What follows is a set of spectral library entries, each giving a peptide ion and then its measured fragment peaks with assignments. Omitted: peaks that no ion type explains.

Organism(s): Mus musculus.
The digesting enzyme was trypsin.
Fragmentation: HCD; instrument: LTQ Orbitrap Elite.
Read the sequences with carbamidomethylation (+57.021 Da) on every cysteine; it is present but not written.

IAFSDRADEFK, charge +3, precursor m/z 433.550
* 120.081 24 = Imm-F
* 129.102 21 = y1-18
* 130.087 9 = y1-17
* 147.113 20 = y1
* 157.134 30 = a2
* 185.128 18 = b2
* 294.182 30 = y2
* 405.211 5 = y3-18
* 423.224 5 = y3
* 484.228 12 = y8(2+)
* 557.762 85 = y9(2+)
* 593.280 100 = y10(2+)
* 967.446 6 = y8
Reliability: very strong